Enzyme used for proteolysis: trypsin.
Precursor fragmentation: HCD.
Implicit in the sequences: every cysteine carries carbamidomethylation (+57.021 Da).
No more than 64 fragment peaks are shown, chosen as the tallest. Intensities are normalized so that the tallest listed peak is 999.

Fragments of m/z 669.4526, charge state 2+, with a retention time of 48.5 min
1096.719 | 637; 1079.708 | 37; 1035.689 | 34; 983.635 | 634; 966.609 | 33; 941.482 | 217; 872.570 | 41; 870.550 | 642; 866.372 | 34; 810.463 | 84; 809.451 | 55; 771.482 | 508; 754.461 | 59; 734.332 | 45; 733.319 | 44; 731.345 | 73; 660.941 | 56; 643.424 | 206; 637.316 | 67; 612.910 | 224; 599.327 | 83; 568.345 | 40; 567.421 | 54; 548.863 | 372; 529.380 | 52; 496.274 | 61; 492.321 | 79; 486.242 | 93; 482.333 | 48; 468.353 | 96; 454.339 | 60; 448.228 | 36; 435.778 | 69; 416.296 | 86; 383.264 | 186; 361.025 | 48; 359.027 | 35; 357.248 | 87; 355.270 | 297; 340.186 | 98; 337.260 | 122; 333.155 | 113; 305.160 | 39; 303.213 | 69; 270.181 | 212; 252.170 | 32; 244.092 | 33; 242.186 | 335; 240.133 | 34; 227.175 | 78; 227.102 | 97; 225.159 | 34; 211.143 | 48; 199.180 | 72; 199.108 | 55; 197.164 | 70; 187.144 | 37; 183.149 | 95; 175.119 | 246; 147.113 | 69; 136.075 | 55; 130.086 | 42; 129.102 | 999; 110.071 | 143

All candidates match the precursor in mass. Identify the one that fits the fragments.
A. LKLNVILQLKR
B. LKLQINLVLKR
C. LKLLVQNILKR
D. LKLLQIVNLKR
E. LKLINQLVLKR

C = LKLLVQNILKR. The matched b and y ions number 11 for A, 11 for B, 18 for C, 14 for D and 14 for E.

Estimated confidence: confident, 99%
Matched peaks: y7 870.550, y9 1096.719, y8 983.635, y6 771.482, y9(2+) 548.863, b2 242.186, b3 355.270, y1 175.119, y10(2+) 612.910, y5 643.424, b3-H2O 337.260, b4 468.353, y3 416.296, y8(2+) 492.321, int LL 227.175, int LL-CO 199.180, y2 303.213, y7(2+) 435.778, int KLLV 454.339, y6-NH3 754.461, p-NH3(2+) 660.941, b5 567.421, y4 529.380, b2-NH3 225.159, b9 1035.689, y8-NH3 966.609